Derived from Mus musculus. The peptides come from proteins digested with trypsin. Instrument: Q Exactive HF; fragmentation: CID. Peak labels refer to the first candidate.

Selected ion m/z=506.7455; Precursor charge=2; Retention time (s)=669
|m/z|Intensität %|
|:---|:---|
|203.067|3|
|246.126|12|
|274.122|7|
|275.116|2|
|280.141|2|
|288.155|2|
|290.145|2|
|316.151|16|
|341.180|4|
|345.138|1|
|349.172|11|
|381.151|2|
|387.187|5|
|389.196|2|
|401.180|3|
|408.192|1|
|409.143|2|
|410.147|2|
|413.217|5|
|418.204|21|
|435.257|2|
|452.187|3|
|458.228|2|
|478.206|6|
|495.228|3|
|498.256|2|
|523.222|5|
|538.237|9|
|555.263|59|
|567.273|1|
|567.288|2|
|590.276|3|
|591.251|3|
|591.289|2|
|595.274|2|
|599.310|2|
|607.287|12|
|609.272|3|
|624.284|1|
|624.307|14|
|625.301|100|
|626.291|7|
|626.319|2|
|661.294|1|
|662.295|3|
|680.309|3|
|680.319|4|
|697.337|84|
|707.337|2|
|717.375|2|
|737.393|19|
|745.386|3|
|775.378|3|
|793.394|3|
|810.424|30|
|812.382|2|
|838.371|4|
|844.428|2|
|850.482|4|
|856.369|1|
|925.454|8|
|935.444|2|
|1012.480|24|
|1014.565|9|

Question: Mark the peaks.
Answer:
- 290.145: y2 +DR
- 418.204: y3 +Q
- 555.263: y4 +H
- 626.291: y5 +A
- 697.337: y6 +A
- 349.172: y6²⁺
- 810.424: y7 +L
- 925.454: y8 +D
- 203.067: b2 +SD
- 316.151: b3 +L
- 387.187: b4 +A
- 458.228: b5 +A
- 595.274: b6 +H
- 838.371: b8 +QD
- 401.180: y3-NH3
- 538.237: y4-NH3
- 609.272: y5-NH3
- 680.309: y6-NH3
- 793.394: y7-NH3
- 288.155: a3
- 567.288: a6
- 1012.480: precursor
- 280.141: int AAH
- 381.151: int HQD
- 452.187: int AHQD

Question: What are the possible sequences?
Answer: SDLAAHQDR (0.99)

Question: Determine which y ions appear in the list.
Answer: y2, y3, y4, y5, y6, y7 and y8.

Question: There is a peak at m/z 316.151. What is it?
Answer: That's b3 at m/z 316.151, in other words the first 3 residues (SDL), charge 1+.

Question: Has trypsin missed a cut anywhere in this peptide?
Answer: Zero.

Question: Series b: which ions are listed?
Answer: b2, b3, b4, b5, b6 and b8.